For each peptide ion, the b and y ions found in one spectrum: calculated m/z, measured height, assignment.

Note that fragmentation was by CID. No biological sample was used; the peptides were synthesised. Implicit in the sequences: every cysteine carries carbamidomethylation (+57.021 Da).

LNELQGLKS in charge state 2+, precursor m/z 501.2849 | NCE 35
228.1343 [7] [b2]
234.1448 [33] [y2]
347.2289 [3] [y3]
357.1768 [18] [b3]
387.7214 [4] [y7++]
404.2504 [20] [y4]
444.7429 [21] [y8++]
448.7636 [83] [b8++]
470.2609 [27] [b4]
532.3090 [15] [y5]
598.3195 [40] [b5]
645.3930 [19] [y6]
655.3409 [4] [b6]
768.4250 [100] [b7]
774.4356 [18] [y7]
896.5200 [18] [b8]

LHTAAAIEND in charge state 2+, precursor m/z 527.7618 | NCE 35
248.0877 [22] [y2]
251.1503 [2] [b2]
339.7003 [6] [b7++]
352.1979 [2] [b3]
377.1303 [29] [y3]
404.2216 [18] [b8++]
423.2350 [4] [b4]
461.2431 [23] [b9++]
471.2198 [2] [y9++]
490.2144 [20] [y4]
494.2722 [14] [b5]
561.2515 [7] [y5]
565.3093 [35] [b6]
632.2886 [3] [y6]
678.3933 [100] [b7]
804.3734 [2] [y8]
807.4359 [53] [b8]
921.4789 [2] [b9]

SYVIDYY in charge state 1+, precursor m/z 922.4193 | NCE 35
345.1445 [2] [y2]
350.1711 [8] [b3]
463.2551 [8] [b4]
573.2555 [6] [y4]
578.2820 [12] [b5]
672.3239 [6] [y5]
741.3454 [100] [b6]